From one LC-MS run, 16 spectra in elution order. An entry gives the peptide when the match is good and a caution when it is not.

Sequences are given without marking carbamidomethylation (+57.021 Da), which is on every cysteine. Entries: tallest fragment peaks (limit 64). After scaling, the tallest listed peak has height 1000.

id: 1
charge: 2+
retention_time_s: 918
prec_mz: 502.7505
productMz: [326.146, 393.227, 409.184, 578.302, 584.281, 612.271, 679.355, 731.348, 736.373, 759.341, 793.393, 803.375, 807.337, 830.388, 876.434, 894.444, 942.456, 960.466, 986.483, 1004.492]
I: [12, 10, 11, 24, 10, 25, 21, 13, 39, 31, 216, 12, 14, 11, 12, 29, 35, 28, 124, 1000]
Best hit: QT[Dehydrated]GGTGQFAR - likely, 80%
Labelled peaks:
- y(3), 393.227
- y(5), 578.302
- y(6), 679.355
- y(7), 736.373
- y(8), 793.393
- y(9), 876.434
- b(4), 326.146
- b(7), 612.271
- b(8), 759.341
- b(9), 830.388
- b(5)-H2O, 409.184
- a(7), 584.281
- a(8), 731.348
- precursor, 1004.492

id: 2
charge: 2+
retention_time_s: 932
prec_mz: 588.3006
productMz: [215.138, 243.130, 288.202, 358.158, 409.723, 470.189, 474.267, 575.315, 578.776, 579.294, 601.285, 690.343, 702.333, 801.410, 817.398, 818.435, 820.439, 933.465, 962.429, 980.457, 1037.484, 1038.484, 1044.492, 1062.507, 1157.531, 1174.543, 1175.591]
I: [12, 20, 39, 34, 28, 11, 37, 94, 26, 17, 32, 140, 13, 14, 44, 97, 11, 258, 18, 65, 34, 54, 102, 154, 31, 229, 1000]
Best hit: IEDKDTGELR - confident, 99%
Formula: C48H82N14O20; Calculated monoisotopic mass: 1174.5830 Da; Source protein: Large ribosomal subunit protein bL32 (rpmF, B8GW65); Protein's organism: Caulobacter vibrioides
Labelled peaks:
- y(2), 288.202
- y(4), 474.267
- y(5), 575.315
- y(6), 690.343
- y(7), 818.435
- y(7)++, 409.723
- y(8), 933.465
- y(9), 1062.507
- b(3), 358.158
- b(5), 601.285
- b(6), 702.333
- y(7)-NH3, 801.410
- y(9)-H2O, 1044.492
- a(2), 215.138
- precursor-H2O++, 579.294
- precursor, 1175.591

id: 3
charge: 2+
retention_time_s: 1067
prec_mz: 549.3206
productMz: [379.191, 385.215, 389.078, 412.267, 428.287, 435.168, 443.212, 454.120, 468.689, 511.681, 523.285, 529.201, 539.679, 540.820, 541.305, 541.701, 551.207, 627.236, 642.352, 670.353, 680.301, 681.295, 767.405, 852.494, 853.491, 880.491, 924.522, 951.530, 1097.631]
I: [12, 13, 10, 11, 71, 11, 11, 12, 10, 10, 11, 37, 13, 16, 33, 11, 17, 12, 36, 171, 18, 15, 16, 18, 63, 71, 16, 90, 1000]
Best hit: SRPVTEPLAK - confident, 99%
Formula: C48H84N14O15; Calculated monoisotopic mass: 1096.6241 Da; Source protein: Ubiquinone/menaquinone biosynthesis C-methyltransferase UbiE (ubiE, B8GVY5); Protein's organism: Caulobacter vibrioides
Labelled peaks:
- y(4), 428.287
- b(5), 541.305
- b(6), 670.353
- b(7), 767.405
- b(8), 880.491
- b(9), 951.530
- a(8), 852.494
- precursor, 1097.631

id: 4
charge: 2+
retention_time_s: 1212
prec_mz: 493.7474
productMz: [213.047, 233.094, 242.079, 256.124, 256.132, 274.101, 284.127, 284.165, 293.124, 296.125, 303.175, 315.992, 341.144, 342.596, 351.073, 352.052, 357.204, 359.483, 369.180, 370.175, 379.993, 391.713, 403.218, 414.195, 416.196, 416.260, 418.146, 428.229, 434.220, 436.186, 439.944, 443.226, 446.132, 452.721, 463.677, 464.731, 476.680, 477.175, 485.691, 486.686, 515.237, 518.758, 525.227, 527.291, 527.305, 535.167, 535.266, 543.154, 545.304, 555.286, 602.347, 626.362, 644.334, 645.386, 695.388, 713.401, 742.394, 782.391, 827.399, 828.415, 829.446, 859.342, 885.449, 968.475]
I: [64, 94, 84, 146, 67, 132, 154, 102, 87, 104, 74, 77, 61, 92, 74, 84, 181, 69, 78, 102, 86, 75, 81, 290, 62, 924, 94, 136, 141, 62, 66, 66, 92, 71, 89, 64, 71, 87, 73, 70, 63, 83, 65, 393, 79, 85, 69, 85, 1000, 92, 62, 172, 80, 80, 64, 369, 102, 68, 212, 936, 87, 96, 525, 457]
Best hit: TGDSVE[Dehydrated]GAIR - possible, 60% or TGDS[Dehydrated]VEGAIR - unlikely, 15%
Labelled peaks for the first candidate:
- y(4), 416.260
- y(5), 527.291
- y(6), 626.362
- y(7), 713.401
- y(7)++, 357.204
- y(8), 828.415
- y(9), 885.449
- y(9)++, 443.226
- b(3), 274.101
- y(7)-H2O, 695.388
- y(9)-H2O++, 434.220

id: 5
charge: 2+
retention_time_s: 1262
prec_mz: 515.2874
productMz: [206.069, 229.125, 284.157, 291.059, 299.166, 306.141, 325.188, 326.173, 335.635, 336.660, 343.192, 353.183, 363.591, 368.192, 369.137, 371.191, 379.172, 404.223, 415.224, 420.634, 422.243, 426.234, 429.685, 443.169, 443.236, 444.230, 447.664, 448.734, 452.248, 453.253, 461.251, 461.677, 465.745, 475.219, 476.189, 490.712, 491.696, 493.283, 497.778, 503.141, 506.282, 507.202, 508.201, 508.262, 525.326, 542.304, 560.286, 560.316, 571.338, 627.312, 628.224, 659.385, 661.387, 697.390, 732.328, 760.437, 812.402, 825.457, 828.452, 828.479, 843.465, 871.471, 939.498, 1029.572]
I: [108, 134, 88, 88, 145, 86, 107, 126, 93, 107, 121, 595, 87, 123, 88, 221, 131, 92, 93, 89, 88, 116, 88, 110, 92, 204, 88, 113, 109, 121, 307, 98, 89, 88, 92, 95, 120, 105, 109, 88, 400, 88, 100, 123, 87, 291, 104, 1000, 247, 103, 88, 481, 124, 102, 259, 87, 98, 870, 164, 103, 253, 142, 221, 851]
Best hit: SVT[Dehydrated]TVVQASR - likely, 80% or SVTT[Dehydrated]VVQASR - unlikely, 5%
Source protein: Aminopeptidase (CCNA_02588, A0A0H3CB14); Protein's organism: Caulobacter vibrioides
Labelled peaks for the first candidate:
- y(4), 461.251
- y(5), 560.316
- y(6), 659.385
- y(7), 760.437
- y(8), 843.465
- y(8)++, 422.243
- b(4), 371.191
- b(7), 697.390
- y(4)-H2O, 443.236
- y(5)-H2O, 542.304
- y(8)-H2O, 825.457
- b(4)-H2O, 353.183
- b(5)-H2O, 452.248
- precursor-H2O++, 506.282
- precursor, 1029.572

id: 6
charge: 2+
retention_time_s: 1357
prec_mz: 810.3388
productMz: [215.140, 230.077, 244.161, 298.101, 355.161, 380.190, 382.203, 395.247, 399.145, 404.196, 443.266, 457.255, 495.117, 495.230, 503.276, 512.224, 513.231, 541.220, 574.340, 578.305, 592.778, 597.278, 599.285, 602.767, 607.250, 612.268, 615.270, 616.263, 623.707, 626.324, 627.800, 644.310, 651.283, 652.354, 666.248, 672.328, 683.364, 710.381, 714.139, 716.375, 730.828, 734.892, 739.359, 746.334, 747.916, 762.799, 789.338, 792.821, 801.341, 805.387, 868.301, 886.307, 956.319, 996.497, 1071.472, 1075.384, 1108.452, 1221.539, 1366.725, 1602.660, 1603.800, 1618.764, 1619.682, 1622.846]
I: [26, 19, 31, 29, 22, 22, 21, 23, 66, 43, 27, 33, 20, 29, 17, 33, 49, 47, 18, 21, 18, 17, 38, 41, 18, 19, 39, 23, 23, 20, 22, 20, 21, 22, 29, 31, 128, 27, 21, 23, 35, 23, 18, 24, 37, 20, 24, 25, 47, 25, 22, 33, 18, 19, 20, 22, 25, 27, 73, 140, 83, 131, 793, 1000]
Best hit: unidentified

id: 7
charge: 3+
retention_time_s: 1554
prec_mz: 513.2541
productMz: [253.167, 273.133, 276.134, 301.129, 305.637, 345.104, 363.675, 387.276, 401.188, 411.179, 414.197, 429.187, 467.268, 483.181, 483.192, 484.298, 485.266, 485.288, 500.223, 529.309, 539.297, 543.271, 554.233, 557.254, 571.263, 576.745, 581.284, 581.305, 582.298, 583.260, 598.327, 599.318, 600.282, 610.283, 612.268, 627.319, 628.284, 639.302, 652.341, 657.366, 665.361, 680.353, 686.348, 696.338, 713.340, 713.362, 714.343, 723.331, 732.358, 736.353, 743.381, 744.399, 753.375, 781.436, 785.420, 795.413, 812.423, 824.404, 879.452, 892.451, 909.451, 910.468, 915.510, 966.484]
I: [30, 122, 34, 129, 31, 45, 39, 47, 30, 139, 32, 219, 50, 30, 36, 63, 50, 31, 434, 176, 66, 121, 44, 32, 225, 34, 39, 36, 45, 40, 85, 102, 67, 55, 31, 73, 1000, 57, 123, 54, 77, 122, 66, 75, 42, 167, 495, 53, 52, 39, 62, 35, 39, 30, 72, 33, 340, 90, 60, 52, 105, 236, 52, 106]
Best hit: HYQAAGPVDDN[Ammonia-loss]VLR - possible, 40%
Labelled peaks:
- y(3), 387.276
- y(5), 599.318
- y(6), 714.343
- y(8), 910.468
- b(2), 301.129
- b(3), 429.187
- b(4), 500.223
- b(5), 571.263
- b(6), 628.284
- b(8), 824.404
- y(5)-H2O, 581.305
- y(6)-H2O, 696.338
- y(8)-H2O, 892.451
- b(3)-H2O, 411.179
- b(5)-NH3, 554.233
- b(6)-H2O++, 305.637
- a(2), 273.133
- a(3), 401.188
- a(5), 543.271

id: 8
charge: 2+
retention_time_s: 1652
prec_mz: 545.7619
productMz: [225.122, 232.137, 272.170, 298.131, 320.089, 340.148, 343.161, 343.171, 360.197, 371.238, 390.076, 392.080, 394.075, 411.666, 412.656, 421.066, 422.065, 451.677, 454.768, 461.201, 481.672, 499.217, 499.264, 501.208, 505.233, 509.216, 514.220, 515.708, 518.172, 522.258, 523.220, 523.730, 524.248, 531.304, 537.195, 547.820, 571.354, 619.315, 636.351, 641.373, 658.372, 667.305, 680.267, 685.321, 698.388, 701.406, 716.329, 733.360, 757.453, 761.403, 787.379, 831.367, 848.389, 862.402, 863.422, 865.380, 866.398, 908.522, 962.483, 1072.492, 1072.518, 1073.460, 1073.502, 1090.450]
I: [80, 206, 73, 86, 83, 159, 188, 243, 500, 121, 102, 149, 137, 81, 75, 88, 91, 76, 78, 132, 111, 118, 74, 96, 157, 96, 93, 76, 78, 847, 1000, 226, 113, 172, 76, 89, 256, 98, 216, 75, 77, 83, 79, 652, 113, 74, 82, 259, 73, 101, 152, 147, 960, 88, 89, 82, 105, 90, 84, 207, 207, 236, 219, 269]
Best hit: ELDD[Dehydrated]LYQGR - probable, 90%
Formula: C47H71N13O17; Calculated monoisotopic mass: 1089.5091 Da; Source protein: Alanine dehydrogenase (CCNA_03689, A0A0H3CC84); Protein's organism: Caulobacter vibrioides
Labelled peaks:
- y(2), 232.137
- y(3), 360.197
- y(5), 636.351
- y(6), 733.360
- y(7), 848.389
- y(3)-NH3, 343.171
- y(5)-NH3, 619.315
- y(6)-NH3, 716.329
- y(7)-NH3, 831.367
- b(2)-H2O, 225.122
- b(3)-H2O, 340.148

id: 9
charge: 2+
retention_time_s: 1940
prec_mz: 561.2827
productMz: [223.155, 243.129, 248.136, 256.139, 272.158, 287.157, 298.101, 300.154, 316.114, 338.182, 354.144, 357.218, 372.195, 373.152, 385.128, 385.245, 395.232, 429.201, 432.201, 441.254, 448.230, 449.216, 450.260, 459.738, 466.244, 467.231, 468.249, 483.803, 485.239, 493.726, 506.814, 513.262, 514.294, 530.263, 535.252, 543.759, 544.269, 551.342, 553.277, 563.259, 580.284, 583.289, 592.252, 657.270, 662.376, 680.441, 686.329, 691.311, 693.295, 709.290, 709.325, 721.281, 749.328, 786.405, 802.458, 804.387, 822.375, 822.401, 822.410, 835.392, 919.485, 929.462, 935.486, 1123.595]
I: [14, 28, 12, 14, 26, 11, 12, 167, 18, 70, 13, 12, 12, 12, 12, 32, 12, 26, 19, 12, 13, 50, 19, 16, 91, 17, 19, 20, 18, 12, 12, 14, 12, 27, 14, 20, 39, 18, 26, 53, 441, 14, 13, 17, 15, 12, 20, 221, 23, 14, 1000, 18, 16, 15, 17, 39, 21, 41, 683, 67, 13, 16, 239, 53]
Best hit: GELLENQYR - confident, 99%
Formula: C48H76N14O17; Calculated monoisotopic mass: 1120.5513 Da; Source protein: DNA-directed RNA polymerase subunit beta (rpoB, B8GZW7); Protein's organism: Caulobacter vibrioides
Labelled peaks:
- y(2), 338.182
- y(3), 466.244
- y(4), 580.284
- y(5), 709.325
- y(6), 822.410
- y(7), 935.486
- y(7)++, 468.249
- b(3), 300.154
- y(3)-H2O, 448.230
- y(3)-NH3, 449.216
- y(4)-NH3, 563.259
- y(5)-H2O, 691.311
- y(7)-NH3++, 459.738
- b(4)-H2O, 395.232
- a(3), 272.158
- internal LENQ, 485.239

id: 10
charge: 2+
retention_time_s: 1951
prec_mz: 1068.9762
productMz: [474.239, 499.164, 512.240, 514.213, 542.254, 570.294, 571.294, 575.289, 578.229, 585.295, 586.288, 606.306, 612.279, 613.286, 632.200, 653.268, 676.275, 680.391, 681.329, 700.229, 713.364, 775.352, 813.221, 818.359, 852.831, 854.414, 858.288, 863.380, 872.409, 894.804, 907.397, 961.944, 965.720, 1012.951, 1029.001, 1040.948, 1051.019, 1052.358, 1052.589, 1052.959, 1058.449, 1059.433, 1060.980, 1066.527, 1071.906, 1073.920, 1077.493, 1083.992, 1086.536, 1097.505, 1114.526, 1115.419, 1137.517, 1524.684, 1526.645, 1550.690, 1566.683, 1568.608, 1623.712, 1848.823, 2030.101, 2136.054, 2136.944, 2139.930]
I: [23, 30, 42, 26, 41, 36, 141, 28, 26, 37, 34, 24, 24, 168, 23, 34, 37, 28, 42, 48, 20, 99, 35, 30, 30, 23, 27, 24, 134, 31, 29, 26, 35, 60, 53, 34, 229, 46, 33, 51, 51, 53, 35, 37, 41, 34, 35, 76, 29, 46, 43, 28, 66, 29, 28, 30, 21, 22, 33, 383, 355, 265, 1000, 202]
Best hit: DTAPQ[Deamidated]VYSCLESSQPGPDGK - unlikely, 20% or DTAPQVYSCLESSQPGPDGK picked at isotope +1 - unlikely, 5%
Labelled peaks for the first candidate:
- y(6), 570.294
- y(9), 872.409
- y(11), 1114.526
- y(14), 1524.684
- y(15), 1623.712
- b(5), 514.213
- b(6), 613.286
- b(8), 863.380
- y(7)-NH3, 681.329
- y(9)-H2O, 854.414
- y(11)-NH3, 1097.505
- precursor, 2136.944

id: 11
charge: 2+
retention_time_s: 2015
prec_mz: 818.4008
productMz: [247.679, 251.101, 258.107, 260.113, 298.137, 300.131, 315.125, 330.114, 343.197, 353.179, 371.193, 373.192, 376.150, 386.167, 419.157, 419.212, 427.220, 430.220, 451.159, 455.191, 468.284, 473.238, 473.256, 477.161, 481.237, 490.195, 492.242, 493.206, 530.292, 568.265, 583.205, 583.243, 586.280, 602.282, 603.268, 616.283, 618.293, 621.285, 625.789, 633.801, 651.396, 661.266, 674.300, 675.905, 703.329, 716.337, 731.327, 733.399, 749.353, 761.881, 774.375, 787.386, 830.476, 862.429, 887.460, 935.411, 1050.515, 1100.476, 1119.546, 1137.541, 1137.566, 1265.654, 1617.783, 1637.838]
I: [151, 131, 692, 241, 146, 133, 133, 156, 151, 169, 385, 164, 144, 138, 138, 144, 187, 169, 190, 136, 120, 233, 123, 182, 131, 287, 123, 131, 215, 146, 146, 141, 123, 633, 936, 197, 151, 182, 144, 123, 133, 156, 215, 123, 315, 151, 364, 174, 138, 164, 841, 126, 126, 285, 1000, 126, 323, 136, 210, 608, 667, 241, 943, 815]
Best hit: DAALQSYLATEQT[Dehydrated]SR - possible, 45% or DAALQSYLATEQTS[Dehydrated]R - unlikely, 35%
Source protein: Outer membrane efflux protein (CCNA_00849, A0A0H3C7Y7); Protein's organism: Caulobacter vibrioides
Labelled peaks for the first candidate:
- y(4), 473.238
- y(5), 602.282
- y(6), 703.329
- y(7), 774.375
- y(8), 887.460
- y(9), 1050.515
- y(10), 1137.566
- b(3), 258.107
- b(4), 371.193
- b(6), 586.280
- b(7), 749.353
- b(8), 862.429
- y(10)-H2O, 1119.546
- b(4)-H2O, 353.179
- b(5)-H2O, 481.237
- b(6)-H2O, 568.265
- b(7)-H2O, 731.327
- a(4), 343.197
- internal LQSY, 492.242

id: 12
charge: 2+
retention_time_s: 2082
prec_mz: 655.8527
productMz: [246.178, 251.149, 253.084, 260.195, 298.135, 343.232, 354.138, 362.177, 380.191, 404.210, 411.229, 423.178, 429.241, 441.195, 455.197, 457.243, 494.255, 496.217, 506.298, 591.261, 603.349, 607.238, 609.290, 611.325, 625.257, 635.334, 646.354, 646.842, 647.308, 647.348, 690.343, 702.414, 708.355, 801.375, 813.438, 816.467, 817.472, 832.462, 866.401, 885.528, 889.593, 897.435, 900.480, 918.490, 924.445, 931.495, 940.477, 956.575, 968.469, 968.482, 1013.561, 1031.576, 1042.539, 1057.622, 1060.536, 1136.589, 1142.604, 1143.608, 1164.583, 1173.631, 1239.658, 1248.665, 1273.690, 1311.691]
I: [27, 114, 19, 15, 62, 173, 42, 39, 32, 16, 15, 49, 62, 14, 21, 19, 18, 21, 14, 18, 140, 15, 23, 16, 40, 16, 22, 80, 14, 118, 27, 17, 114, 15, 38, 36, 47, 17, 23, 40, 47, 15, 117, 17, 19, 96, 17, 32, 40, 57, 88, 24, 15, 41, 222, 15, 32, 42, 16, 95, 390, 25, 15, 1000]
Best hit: APELSE[Dehydrated]VPYPVK - possible, 50% or APELS[Dehydrated]EVPYPVK - unlikely, 35%
Source protein: Small ribosomal subunit protein uS4 (rpsD, B8H053); Protein's organism: Caulobacter vibrioides
Labelled peaks for the first candidate:
- y(2), 246.178
- y(3), 343.232
- y(4), 506.298
- y(5), 603.349
- y(6), 702.414
- y(7), 813.438
- y(8), 900.480
- y(9), 1013.561
- y(10), 1142.604
- y(11), 1239.658
- b(3), 298.135
- b(4), 411.229
- b(6), 609.290
- b(7), 708.355
- b(9), 968.469
- b(11), 1164.583
- y(11)-H2O++, 611.325
- b(7)-H2O, 690.343
- a(9), 940.477
- a(11), 1136.589
- precursor-H2O++, 646.842
- precursor-NH3++, 647.348
- internal ELSE[Dehydrated], 441.195
- internal VPYP, 457.243
- y(10) M+1, 1143.608

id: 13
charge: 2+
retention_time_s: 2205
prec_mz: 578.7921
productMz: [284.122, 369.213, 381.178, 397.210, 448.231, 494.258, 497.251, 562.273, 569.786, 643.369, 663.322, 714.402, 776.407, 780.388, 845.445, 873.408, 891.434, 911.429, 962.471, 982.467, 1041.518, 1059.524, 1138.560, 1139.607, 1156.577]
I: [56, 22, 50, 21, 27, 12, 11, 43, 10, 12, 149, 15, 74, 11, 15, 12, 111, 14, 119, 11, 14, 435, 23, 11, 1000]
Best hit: PPADITNAMAR - confident, 99%
Formula: C48H81N15O16S; Calculated monoisotopic mass: 1155.5706 Da; Source protein: Protein QmcA (CCNA_03485, A0A0H3CDE5); Protein's organism: Caulobacter vibrioides
Labelled peaks:
- y(4), 448.231
- y(5), 562.273
- y(6), 663.322
- y(7), 776.407
- y(8), 891.434
- y(9), 962.471
- y(10), 1059.524
- b(4), 381.178
- b(5), 494.258
- b(8), 780.388
- b(9), 911.429
- b(10), 982.467
- y(10)-H2O, 1041.518
- precursor-H2O++, 569.786
- precursor, 1156.577
- internal PAD, 284.122
- internal PADI, 397.210

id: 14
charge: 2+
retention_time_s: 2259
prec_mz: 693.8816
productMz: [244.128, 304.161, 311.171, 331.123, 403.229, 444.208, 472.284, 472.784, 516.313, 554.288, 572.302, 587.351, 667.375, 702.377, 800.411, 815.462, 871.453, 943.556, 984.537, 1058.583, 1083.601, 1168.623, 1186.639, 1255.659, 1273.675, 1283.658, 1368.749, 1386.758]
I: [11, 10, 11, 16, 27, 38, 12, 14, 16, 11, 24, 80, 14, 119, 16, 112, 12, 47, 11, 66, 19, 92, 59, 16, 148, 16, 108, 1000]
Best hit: LSQDKLDAIVER - confident, 99%
Formula: C59H103N17O21; Calculated monoisotopic mass: 1385.7514 Da; Source protein: Malate dehydrogenase (mdh, B8GVT2); Protein's organism: Caulobacter vibrioides
Labelled peaks:
- y(2), 304.161
- y(3), 403.229
- y(4), 516.313
- y(5), 587.351
- y(6), 702.377
- y(7), 815.462
- y(8), 943.556
- y(8)++, 472.284
- y(9), 1058.583
- y(10), 1186.639
- y(11), 1273.675
- b(4), 444.208
- b(5), 572.302
- b(7), 800.411
- b(8), 871.453
- b(9), 984.537
- b(10), 1083.601
- y(10)-H2O, 1168.623
- y(11)-H2O, 1255.659
- b(3)-H2O, 311.171
- b(5)-H2O, 554.288
- b(6)-H2O, 667.375
- precursor, 1386.758
- internal DK, 244.128
- internal SQD, 331.123
- y(8)++ M+1, 472.784

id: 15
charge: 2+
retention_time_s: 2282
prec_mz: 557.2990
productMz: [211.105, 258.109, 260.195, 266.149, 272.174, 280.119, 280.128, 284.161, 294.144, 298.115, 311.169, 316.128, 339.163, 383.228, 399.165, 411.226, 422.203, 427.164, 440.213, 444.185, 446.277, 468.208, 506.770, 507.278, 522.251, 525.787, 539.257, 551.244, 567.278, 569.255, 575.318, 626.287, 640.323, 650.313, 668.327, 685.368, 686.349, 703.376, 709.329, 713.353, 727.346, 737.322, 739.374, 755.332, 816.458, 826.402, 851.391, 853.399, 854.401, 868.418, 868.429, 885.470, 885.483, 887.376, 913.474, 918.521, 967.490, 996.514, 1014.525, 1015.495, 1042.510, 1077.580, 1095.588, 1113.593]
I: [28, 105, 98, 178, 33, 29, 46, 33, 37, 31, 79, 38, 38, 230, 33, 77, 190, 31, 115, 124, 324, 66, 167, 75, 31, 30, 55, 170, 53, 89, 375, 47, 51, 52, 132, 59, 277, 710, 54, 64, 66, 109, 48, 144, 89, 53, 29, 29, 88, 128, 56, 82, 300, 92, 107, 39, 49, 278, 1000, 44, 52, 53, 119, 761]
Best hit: VES[Dehydrated]IQEWLK - likely, 80% or VE[Dehydrated]SIQEWLK - unlikely, 10%
Source protein: Small ribosomal subunit protein bS16 (rpsP, B8GVS9); Protein's organism: Caulobacter vibrioides
Labelled peaks for the first candidate:
- y(2), 260.195
- y(3), 446.277
- y(4), 575.318
- y(5), 703.376
- y(6), 816.458
- y(7), 885.483
- y(8), 1014.525
- b(4), 411.226
- b(6), 668.327
- b(7), 854.401
- b(8), 967.490
- y(5)-H2O, 685.368
- y(5)-NH3, 686.349
- y(8)-H2O, 996.514
- b(2)-H2O, 211.105
- b(3)-H2O, 280.128
- b(5)-NH3, 522.251
- b(6)-H2O, 650.313
- a(4), 383.228
- precursor, 1113.593
- internal QE, 258.109
- internal S[Dehydrated]IQ, 311.169
- internal EW, 316.128
- internal ES[Dehydrated]IQ, 440.213
- internal QEW, 444.185

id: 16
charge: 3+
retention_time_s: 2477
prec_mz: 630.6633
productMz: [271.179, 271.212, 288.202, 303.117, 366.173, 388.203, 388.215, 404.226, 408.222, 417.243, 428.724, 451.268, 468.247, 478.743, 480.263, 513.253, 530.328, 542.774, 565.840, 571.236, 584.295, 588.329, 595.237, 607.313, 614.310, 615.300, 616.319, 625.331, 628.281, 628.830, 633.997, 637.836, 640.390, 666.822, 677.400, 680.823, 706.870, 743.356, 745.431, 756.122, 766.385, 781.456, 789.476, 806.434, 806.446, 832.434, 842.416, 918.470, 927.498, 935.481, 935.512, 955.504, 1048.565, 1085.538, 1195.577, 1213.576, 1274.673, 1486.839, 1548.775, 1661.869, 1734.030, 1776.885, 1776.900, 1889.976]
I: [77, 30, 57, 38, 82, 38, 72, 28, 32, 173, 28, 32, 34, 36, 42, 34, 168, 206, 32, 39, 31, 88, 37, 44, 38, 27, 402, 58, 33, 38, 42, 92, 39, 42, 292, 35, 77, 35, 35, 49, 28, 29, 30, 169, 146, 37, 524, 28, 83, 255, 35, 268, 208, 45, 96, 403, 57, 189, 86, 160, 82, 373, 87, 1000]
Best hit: LDIHHPEIEEFLEIR - confident, 99%
Formula: C86H132N22O26; Calculated monoisotopic mass: 1888.9683 Da; Source protein: Ribonucleoside-diphosphate reductase (CCNA_03607, A0A0H3CC10); Protein's organism: Caulobacter vibrioides
Labelled peaks:
- y(2), 288.202
- y(3), 417.243
- y(4), 530.328
- y(5), 677.400
- y(6), 806.446
- y(7), 935.481
- y(7)++, 468.247
- y(8), 1048.565
- y(10), 1274.673
- y(10)++, 637.836
- y(12), 1548.775
- y(13), 1661.869
- y(14), 1776.885
- b(5), 616.319
- b(7), 842.416
- b(8), 955.504
- b(9)++, 542.774
- b(10), 1213.576
- b(11)++, 680.823
- y(2)-NH3, 271.179
- y(7)-NH3, 918.470
- y(10)-H2O++, 628.830
- y(12)-NH3++, 766.385
- b(10)-H2O, 1195.577
- a(8), 927.498
- precursor, 1889.976

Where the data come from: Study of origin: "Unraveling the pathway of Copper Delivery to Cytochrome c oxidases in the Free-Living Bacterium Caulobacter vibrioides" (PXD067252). Species sampled: Caulobacter vibrioides NA1000. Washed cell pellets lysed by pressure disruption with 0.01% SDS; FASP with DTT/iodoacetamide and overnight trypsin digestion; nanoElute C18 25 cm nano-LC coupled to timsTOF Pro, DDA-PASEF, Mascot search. Conditions of this sample: strain: NA1000; material: whole cells. Proteolytic enzyme: trypsin. The instrument was timsTOF Pro.